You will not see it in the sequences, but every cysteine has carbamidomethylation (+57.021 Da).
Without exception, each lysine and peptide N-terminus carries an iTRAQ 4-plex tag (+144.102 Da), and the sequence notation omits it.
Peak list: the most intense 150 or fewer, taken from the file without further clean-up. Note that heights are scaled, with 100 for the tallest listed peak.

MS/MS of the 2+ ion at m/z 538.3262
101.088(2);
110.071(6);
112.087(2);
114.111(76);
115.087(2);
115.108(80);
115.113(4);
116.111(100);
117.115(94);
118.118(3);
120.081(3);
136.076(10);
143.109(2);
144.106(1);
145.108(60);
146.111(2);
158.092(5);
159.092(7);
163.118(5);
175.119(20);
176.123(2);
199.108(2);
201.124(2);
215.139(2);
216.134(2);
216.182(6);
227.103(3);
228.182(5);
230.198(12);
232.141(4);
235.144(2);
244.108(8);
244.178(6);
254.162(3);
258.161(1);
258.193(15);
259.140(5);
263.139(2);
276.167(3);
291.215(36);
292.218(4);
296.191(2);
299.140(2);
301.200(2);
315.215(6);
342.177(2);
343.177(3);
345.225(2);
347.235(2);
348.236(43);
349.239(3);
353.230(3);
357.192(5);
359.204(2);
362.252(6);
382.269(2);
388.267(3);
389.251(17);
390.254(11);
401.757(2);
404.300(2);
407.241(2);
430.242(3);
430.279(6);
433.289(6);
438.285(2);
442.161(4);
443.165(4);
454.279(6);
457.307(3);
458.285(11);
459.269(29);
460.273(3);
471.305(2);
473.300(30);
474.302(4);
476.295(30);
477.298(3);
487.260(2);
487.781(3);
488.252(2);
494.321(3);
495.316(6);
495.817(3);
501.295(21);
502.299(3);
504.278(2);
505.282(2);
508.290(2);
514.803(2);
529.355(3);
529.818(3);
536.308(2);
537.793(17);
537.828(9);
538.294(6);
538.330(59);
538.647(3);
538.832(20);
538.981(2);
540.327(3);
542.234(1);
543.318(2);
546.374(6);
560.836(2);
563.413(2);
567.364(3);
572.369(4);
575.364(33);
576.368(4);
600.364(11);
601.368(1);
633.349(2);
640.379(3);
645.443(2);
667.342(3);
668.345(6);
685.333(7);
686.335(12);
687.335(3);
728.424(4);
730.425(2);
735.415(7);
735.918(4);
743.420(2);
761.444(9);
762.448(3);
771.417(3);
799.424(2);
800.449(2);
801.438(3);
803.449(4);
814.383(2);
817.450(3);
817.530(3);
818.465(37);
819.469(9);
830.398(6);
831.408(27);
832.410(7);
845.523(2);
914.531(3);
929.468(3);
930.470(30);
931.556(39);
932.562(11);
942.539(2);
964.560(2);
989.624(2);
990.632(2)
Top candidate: LGWVQGK (secure, 99%)
Modified residues: only the fixed ones
Chemical formula: C45[13C]6H82N12[15N]2O11
Precursor error: -4.7 ppm
Bonds covered: 6 of 6
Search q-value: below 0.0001
Taxon: Mus musculus
Precursor neutral mass: 1074.638 Da
Residues whose order the peaks leave open: none
Ion assignments: 114.11 = reporter | 115.11 = reporter | 115.11 = reporter | 116.11 = reporter | 117.12 = reporter | 118.12 = reporter isotope | 145.11 = cleaved tag | 146.11 = cleaved tag isotope | 159.09 = imm. W | 230.20 = a1+ | 244.11 = internal GW | 258.19 = b1+ | 291.22 = y1+ | 292.22 = y1+ isotope | 315.22 = b2+ | 343.18 = internal GWV | 348.24 = y2+ | 349.24 = y2+ isotope | 458.29 = y3-H2O+ | 459.27 = y3-NH3+ | 460.27 = y3-NH3+ isotope | 473.30 = a3+ | 474.30 = a3+ isotope | 476.30 = y3+ | 477.30 = y3+ isotope | 501.30 = b3+ | 502.30 = b3+ isotope | 529.82 = prec-NH3++ | 538.33 = prec++ | 538.83 = prec++ isotope | 572.37 = a4+ | 575.36 = y4+ | 576.37 = y4+ isotope | 600.36 = b4+ | 601.37 = b4+ isotope | 728.42 = b5+ | 761.44 = y5+ | 762.45 = y5+ isotope | 801.44 = y6-NH3+ | 818.47 = y6+ | 819.47 = y6+ isotope

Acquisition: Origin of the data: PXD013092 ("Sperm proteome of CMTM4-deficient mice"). The sample was obtained from Mus musculus. Sample details: material: sperm; itraq mix: Cmtm4 knockout and wild type. enzyme=trypsin. These spectra were measured on Q Exactive.